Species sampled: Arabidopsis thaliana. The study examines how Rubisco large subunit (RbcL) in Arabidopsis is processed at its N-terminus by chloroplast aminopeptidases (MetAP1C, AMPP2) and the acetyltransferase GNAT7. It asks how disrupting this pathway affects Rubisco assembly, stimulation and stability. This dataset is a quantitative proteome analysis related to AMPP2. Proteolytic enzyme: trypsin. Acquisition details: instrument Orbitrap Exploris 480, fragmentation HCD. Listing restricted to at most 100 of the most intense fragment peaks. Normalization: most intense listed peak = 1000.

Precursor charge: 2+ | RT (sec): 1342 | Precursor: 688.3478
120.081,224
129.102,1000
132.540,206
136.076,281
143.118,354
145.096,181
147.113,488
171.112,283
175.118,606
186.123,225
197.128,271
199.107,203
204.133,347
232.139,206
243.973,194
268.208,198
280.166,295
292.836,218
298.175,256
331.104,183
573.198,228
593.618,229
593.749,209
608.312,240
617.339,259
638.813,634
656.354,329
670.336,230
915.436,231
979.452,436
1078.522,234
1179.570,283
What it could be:
  VPTVNQETGVM(ox)GK (99%)
PTMs: oxidation on M11 | Elemental formula: C57H98N16O21S | Calculated mass: 1374.6813 Da | Mass error: -0.2 ppm | Explained intensity: 48% | Backbone bonds with an ion: 7 of 12 | Order not shown by the fragments: N5-E7, T8-M11
Explained peaks:
y1-H2O	129.102
y1	147.113
y2-H2O	186.123
b2	197.128
y2	204.133
b3-H2O	280.166
b3	298.175
y6	608.312
y12++	638.813
y9	979.452
y10	1078.522
y11	1179.570